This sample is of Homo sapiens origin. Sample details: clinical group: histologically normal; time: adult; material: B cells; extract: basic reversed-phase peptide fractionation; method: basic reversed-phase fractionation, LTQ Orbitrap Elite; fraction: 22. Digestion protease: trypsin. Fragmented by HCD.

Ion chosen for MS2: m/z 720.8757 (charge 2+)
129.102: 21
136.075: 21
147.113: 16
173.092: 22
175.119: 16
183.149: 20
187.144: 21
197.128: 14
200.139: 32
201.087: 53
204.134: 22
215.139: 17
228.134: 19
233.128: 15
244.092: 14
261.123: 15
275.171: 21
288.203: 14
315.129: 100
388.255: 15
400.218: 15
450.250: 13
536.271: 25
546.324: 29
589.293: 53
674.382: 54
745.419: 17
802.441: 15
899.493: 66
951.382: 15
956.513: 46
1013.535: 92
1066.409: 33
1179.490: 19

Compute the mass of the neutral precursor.
1439.737 Da, calculated as (m/z − 1.00728) × 2.

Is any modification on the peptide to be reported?
No reportable modification.

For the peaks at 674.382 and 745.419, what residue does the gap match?
Between the peaks lies a gap of 71.037, matching alanine (A), for which the residue mass is 71.037.

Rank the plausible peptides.
#1 AENLGGPGAGAGTLAGK, 99%

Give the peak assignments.
y1-H2O	129.102
y1	147.113
a2	173.092
internal-TL-CO	187.144
internal-TL-H2O	197.128
internal-NL-CO	200.139
b2	201.087
y2	204.134
internal-TL	215.139
internal-NL	228.134
internal-EN	244.092
y3	275.171
b3	315.129
y4	388.255
y11(2+)	450.250
y6	546.324
y8	674.382
y9	745.419
y10	802.441
y11	899.493
y12	956.513
y13	1013.535

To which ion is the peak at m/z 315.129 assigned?
Assignment for m/z 315.129: b3, i.e. the first 3 residues (AEN), charge 1+.

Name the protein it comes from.
Zinc finger protein 865 (ZNF865, P0CJ78), residues 1041 to 1057.

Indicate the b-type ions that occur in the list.
b2 and b3.